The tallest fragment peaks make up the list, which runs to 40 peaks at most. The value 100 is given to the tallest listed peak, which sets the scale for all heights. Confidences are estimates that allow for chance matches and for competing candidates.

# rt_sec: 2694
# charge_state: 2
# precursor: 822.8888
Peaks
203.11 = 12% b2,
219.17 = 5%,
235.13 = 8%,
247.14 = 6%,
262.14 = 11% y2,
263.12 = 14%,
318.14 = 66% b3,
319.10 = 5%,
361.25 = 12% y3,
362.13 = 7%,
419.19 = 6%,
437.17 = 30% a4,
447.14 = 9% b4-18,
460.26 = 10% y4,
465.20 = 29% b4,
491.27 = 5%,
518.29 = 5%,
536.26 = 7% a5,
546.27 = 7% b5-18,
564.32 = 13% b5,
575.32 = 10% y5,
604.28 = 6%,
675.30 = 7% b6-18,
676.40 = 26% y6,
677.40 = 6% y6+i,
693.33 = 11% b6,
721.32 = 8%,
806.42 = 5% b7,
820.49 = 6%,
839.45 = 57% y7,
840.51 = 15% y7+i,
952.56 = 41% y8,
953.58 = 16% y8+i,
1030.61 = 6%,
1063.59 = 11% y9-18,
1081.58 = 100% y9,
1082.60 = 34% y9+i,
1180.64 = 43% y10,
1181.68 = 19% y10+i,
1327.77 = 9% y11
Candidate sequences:
1. SDDFVELYTDVVDK (0.99)
Elemental formula: C73H109N15O28 | Monoisotopic mass: 1643.7566 Da | Error: +3.9 ppm | Bond coverage: 11 of 13 | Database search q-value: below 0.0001 | Protein: Serine--pyruvate transaminase (Nmar_1731, A9A2V0) | Location: 30-43 | Protein's organism: Nitrosopumilus maritimus | Measured neutral mass: 1643.763 Da

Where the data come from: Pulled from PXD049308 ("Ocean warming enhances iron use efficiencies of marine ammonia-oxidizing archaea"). The sample was obtained from Nitrosopumilus maritimus SCM1. Recorded for this sample: strain: SCM1; material: whole cells; medium: trace metal clean medium with 1 mM ammonia. Enzymatic digestion was performed using trypsin. The spectra were recorded on Orbitrap Fusion. Fragment masses are of low resolution, good to about 0.5 m/z.